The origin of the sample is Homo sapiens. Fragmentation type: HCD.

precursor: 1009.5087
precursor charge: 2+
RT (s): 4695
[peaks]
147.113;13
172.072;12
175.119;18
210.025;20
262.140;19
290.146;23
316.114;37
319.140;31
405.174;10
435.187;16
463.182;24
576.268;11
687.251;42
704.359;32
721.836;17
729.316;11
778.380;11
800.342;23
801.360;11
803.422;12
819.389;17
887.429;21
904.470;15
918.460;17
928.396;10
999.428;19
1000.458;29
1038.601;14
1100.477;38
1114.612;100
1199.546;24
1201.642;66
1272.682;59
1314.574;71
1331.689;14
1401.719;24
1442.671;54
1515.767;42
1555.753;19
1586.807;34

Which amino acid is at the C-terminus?
Residue: arginine (R).

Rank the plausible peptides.
GNFLANEASPLTVSVIDDR, probability 99%

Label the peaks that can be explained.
[(172.072, "b2"), (175.119, "y1"), (290.146, "y2"), (319.140, "b3"), (405.174, "y3"), (704.359, "y6"), (729.316, "b7-NH3"), (803.422, "y7"), (904.470, "y8"), (1114.612, "y10"), (1201.642, "y11"), (1272.682, "y12"), (1515.767, "y14"), (1586.807, "y15")]

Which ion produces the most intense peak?
m/z: 1114.612 | Ion: y10 | Description: the last 10 residues (PLTVSVIDDR), charge 1+

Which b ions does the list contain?
b2 and b3.

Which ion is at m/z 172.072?
Peak at m/z 172.072, assigned b2: the first 2 residues (GN), charge 1+.